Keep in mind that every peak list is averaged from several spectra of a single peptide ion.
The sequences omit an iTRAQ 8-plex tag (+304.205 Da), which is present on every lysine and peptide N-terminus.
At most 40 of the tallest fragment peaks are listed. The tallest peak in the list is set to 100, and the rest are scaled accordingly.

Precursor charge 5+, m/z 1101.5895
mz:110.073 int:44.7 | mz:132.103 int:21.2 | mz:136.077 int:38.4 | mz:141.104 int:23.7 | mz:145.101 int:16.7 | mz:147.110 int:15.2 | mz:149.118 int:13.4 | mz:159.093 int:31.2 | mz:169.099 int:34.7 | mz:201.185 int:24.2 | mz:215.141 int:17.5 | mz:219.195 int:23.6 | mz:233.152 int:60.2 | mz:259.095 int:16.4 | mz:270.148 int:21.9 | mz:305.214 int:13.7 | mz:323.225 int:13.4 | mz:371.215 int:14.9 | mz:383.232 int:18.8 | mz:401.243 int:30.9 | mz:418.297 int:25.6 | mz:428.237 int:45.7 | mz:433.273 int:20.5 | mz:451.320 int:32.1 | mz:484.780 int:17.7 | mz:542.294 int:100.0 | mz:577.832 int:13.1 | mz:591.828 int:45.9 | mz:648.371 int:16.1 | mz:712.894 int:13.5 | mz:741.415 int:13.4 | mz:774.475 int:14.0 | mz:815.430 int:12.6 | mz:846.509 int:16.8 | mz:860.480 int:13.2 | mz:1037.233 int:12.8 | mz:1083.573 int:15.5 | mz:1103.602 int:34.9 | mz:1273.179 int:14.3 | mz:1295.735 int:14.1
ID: no confident match

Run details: The sample was obtained from Escherichia coli. Fragmentation type: HCD.